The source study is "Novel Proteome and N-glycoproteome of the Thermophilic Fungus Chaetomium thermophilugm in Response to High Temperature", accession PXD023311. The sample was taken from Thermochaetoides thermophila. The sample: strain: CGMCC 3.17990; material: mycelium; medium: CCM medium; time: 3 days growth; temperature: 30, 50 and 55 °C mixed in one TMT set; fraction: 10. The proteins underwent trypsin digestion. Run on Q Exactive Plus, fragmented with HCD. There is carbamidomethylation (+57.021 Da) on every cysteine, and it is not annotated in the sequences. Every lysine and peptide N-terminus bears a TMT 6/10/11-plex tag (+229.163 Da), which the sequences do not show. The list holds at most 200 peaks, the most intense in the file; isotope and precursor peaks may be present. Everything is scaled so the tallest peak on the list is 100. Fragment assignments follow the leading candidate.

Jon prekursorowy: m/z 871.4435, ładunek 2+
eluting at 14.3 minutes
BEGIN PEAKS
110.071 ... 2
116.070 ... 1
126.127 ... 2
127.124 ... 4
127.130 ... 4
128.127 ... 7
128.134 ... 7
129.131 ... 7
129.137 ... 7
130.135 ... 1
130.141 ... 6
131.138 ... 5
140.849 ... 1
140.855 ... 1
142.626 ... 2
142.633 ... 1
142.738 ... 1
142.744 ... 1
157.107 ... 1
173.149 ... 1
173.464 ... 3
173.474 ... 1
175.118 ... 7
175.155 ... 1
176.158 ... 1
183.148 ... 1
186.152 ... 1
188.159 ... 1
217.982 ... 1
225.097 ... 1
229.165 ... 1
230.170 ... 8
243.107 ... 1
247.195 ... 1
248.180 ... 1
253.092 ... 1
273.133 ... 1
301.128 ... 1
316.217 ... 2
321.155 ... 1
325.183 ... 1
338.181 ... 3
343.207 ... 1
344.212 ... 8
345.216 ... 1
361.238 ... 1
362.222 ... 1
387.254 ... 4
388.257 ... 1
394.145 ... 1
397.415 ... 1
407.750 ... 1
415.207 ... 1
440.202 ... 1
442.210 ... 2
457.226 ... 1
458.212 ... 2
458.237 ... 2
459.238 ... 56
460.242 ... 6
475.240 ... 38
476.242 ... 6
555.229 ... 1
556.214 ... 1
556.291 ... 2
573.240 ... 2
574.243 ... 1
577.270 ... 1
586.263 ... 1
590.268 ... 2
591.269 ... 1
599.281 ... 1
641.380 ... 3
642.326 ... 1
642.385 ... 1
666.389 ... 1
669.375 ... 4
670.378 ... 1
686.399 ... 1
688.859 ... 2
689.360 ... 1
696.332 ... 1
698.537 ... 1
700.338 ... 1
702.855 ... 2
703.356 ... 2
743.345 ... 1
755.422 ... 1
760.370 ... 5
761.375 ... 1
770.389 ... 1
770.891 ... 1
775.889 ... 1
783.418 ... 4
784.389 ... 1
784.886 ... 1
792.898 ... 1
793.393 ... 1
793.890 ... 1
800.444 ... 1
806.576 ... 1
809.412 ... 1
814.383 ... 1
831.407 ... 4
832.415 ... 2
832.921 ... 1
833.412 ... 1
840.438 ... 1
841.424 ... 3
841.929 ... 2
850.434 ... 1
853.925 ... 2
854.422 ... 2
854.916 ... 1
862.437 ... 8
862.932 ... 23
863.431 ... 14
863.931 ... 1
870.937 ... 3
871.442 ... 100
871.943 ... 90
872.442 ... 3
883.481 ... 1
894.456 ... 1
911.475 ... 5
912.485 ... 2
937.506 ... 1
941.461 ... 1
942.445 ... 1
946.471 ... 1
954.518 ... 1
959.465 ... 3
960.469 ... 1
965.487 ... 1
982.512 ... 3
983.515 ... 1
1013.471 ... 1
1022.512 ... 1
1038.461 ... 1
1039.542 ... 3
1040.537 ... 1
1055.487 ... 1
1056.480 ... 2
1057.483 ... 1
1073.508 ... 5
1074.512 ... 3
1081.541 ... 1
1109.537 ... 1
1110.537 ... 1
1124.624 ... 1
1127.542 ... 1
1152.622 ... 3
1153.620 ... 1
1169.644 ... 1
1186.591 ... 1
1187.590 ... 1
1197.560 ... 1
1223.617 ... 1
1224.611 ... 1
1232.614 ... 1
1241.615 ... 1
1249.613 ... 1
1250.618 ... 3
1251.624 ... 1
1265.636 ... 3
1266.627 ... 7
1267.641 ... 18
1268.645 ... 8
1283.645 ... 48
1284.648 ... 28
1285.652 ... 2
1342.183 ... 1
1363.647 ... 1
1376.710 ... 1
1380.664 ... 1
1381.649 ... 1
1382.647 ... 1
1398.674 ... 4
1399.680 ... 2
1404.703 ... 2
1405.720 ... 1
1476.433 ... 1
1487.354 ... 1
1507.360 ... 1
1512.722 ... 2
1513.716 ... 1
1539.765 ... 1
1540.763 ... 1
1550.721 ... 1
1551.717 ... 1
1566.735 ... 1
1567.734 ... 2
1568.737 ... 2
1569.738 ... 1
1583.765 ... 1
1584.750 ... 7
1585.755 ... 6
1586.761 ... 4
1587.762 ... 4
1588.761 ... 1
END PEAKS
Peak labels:
871.442 parent^2
871.943 parent^2 M+1
459.238 b2
1283.645 y11
475.240 y3
1284.648 y11 M+1
862.932 parent-17^2
1267.641 b10
863.431 parent-17^2 M+1
1268.645 b10 M+1
344.212 b1
230.170 tag ion
862.437 parent-18^2
175.118 y1
129.131 reporter ion
129.137 reporter ion
128.134 reporter ion
1266.627 y11-17
128.127 reporter ion
460.242 b2 M+1
476.242 y3 M+1
130.141 reporter ion
131.138 reporter ion
911.475 b6
1073.508 y9
760.370 y6
669.375 b4
783.418 b5
127.130 reporter ion
1398.674 y12
127.124 reporter ion
831.407 y7
872.442 parent^2 M+2
982.512 b7
338.181 y2
1039.542 b8
1265.636 y11-18
1250.618 b10-17
641.380 a4
1152.622 b9
1074.512 y9 M+1
959.465 y8
110.071 immonium H
126.127 reporter ion
702.855 b11^2
703.356 b11^2 M+1
316.217 a1
1399.680 y12 M+1
573.240 y4-17
590.268 y4
458.212 y3-17
1056.480 y9-17
556.291 b3
912.485 b6 M+1
1404.703 b11
442.210 b2-17
1285.652 y11 M+2
832.415 y7 M+1
1251.624 b10-17 M+1
1381.649 y12-17
761.375 y6 M+1
301.128 internal HY
784.389 b12^2
1186.591 y10
883.481 a6
1153.620 b9 M+1
755.422 a5
1380.664 y12-18
983.515 b7 M+1
1040.537 b8 M+1
942.445 y8-17
743.345 y6-17
784.886 b12^2 M+1
1124.624 a9
960.469 y8 M+1
591.269 y4 M+1
814.383 y7-17
253.092 internal DH
670.378 b4 M+1
965.487 b7-17
1382.647 y12-17 M+1
642.326 y11^2
833.412 y7 M+2
321.155 y2-17
1057.483 y9-17 M+1
157.107 y1-18
941.461 y8-18
863.931 parent-17^2 M+2
1187.590 y10 M+1
954.518 a7
345.216 b1 M+1
325.183 internal PIN
894.456 b6-17
1376.710 a11
130.135 reporter ion
574.243 y4-17 M+1
243.107 internal NQ
225.097 internal DH-28
1022.512 b8-17
642.385 a4 M+1
273.133 internal HY-28
457.226 y3-18
Rank 1: NDPINQAGIDHYR
Confidence in the match: 0.99
Next best: n/a
PTMs: only the fixed ones | Theoretical neutral mass: 1740.8746 Da | Error: -1.3 ppm | Explained intensity: 86% | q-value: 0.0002 | Organism: Chaetomium thermophilum | Residues whose order the peaks leave open: none